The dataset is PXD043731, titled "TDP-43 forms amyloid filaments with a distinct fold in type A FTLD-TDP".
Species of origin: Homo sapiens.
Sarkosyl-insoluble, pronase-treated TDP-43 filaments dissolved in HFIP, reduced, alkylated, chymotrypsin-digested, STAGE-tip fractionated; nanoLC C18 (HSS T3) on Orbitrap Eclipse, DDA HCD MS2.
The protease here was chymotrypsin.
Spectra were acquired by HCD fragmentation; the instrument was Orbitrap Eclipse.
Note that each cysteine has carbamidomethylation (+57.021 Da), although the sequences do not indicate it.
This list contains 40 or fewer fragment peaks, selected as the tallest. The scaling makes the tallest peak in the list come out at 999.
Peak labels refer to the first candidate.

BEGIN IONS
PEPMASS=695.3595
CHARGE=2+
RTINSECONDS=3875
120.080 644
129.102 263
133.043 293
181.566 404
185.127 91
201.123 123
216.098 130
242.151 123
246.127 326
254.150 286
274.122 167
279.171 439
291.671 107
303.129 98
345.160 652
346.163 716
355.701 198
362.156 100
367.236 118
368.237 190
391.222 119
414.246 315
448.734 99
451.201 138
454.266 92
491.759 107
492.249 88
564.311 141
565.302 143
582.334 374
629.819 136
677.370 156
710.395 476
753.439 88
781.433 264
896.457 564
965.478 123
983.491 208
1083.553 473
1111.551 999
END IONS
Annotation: Imm-F at 120.08; internal LS at 201.12; internal SQ at 216.10; y2 at 279.17; b6++ at 291.67; b7++ at 355.70; b8++ at 391.22; b4 at 414.25; b9++ at 448.73; b10++ at 492.25; b6 at 582.33; b12++ at 629.82; b7 at 710.40; a8 at 753.44; b8 at 781.43; b9 at 896.46; b10-H2O at 965.48; b10 at 983.49; a11 at 1083.55; b11 at 1111.55
Best hit: RGLSPAQADSQFL
Certainty: 0.99
Modified residues: none | Calculated mass: 1388.7048 Da | Error: -0.3 ppm | Organism: Homo sapiens | Specificity: one end was not made by the enzyme